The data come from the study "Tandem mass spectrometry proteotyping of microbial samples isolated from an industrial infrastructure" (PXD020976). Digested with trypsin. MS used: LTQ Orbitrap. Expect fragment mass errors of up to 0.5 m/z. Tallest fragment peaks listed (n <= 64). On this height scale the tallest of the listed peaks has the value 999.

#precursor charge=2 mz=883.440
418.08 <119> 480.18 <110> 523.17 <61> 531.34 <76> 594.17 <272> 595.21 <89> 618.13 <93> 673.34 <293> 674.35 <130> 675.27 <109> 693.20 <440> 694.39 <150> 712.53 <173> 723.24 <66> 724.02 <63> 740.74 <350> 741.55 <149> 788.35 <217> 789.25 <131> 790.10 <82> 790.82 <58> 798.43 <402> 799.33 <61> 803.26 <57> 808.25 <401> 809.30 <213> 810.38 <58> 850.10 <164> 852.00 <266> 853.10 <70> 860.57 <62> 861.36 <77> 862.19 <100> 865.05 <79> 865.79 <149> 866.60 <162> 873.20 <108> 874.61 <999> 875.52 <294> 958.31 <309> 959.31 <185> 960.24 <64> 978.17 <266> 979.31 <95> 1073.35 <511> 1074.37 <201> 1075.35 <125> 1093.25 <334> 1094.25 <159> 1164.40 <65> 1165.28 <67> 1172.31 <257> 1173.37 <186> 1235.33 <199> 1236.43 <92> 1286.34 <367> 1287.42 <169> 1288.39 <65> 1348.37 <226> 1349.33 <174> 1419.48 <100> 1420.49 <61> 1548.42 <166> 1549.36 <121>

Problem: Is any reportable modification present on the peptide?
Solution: Negative.

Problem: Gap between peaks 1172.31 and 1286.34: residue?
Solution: Difference 114.03, in line with asparagine (N) (residue mass 114.04).

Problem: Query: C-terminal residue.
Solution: Lysine, symbol K.

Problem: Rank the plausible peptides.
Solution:
  AVDGHNVDAVDAAIAEAK, 0.99

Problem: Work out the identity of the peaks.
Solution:
418.08,y4
480.18,b5
531.34,y5
594.17,b6
595.21,b6 isotope
618.13,b13++
673.34,y7
674.35,y7 isotope
693.20,b7
694.39,b7 isotope
740.74,y15++
788.35,y8
789.25,y8 isotope
798.43,y16++
808.25,b8
809.30,b8 isotope
861.36,b9-H2O
862.19,b9-NH3
874.61,precursor-H2O++
958.31,y10
959.31,y10 isotope
978.17,b10
979.31,b10 isotope
1073.35,y11
1074.37,y11 isotope
1093.25,b11
1094.25,b11 isotope
1164.40,b12
1172.31,y12
1173.37,y12 isotope
1235.33,b13
1236.43,b13 isotope
1286.34,y13
1287.42,y13 isotope
1348.37,b14
1349.33,b14 isotope
1419.48,b15
1420.49,b15 isotope
1548.42,b16
1549.36,b16 isotope

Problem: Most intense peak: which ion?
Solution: Peak m/z 874.61 -> precursor-H2O++: the whole peptide after loss of water.

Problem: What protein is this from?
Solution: Transketolase (Rpic_2989, B2UCA7, Ralstonia pickettii), residues 225 to 242.